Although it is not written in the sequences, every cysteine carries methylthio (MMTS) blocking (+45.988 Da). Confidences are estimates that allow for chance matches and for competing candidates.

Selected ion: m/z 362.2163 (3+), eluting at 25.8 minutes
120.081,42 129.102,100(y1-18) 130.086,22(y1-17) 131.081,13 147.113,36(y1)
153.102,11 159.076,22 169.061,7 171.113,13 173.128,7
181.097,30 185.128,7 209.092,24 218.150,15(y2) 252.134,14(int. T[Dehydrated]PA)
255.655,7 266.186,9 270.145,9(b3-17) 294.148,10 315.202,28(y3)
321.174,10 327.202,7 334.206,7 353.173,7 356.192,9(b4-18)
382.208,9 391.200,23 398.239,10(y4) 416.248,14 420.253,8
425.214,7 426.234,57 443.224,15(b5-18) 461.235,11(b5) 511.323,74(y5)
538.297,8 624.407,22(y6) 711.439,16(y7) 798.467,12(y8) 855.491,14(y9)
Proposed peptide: KTGSSLIT[Dehydrated]PAK (prob. 35%) or KTGSS[Dehydrated]LITPAK (prob. 25%) or KTGS[Dehydrated]SLITPAK (prob. 5%)
Positional isomers that this scan does not fully resolve.

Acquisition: Sample species: Marchantia polymorpha. Proteins were digested with trypsin. MS instrument: Orbitrap Exploris 480 | fragmentation: HCD.